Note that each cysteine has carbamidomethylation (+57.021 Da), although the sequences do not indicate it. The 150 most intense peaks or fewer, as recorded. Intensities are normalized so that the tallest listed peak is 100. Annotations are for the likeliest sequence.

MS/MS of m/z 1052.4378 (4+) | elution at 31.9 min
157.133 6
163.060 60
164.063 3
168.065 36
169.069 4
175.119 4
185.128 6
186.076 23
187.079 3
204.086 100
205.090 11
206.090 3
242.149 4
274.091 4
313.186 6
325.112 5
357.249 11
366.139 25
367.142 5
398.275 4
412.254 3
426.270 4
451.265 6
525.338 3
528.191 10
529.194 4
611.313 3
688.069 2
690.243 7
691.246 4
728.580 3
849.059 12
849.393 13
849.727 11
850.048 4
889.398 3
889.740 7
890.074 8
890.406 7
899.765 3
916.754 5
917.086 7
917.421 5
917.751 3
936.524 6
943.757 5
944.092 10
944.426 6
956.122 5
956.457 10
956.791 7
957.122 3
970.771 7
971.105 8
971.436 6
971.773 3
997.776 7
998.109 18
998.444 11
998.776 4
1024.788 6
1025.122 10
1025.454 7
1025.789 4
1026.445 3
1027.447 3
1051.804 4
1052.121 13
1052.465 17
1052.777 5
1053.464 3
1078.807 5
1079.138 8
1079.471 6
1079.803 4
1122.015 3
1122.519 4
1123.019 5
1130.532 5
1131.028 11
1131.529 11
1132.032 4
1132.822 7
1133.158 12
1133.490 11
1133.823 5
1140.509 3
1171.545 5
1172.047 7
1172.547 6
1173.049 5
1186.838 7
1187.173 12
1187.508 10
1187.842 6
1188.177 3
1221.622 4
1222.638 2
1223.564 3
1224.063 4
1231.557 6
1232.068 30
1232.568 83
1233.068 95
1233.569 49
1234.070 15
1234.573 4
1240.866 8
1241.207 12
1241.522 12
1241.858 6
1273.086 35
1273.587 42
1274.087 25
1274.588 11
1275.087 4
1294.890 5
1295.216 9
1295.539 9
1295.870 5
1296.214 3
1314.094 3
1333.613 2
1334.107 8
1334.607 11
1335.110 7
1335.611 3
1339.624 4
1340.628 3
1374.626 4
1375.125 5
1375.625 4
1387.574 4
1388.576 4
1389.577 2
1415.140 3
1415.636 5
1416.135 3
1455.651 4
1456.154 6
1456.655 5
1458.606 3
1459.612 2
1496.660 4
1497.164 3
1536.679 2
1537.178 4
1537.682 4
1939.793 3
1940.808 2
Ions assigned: no assignments
Best hit: no confident match

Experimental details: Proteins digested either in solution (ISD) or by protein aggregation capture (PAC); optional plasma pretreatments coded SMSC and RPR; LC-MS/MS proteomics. Digested with trypsin. The data were collected using HCD fragmentation.